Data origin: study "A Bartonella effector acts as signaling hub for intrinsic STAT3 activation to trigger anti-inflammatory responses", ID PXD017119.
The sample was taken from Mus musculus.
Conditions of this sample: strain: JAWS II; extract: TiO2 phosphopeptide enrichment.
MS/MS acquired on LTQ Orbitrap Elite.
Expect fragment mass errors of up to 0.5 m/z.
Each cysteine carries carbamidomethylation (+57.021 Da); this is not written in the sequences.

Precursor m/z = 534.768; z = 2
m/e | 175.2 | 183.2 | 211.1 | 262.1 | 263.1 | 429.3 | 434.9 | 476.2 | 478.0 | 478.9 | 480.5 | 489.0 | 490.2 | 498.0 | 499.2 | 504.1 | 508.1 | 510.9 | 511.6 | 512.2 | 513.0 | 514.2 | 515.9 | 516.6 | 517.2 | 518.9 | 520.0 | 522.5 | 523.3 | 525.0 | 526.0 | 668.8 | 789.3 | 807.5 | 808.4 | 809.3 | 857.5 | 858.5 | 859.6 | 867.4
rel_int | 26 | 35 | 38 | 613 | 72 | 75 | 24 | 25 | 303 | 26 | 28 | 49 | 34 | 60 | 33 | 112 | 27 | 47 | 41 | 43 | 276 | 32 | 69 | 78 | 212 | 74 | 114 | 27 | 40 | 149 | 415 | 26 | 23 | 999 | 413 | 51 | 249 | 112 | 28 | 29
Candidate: LMSLGKPS[Phospho]R 30%; else LMS[Phospho]LGKPSR 5%
The doubt is over which residue is modified.
Fragment ions, taking the likeliest candidate: 175.2 is y1, 478.0 is y8^2+, 807.5 is y7-NH3, 857.5 is y8-H3PO4, 429.3 is y8-H3PO4^2+, 526.0 is prec-H2O^2+, 808.4 is y7-NH3 iso1, 858.5 is y8-H3PO4 iso1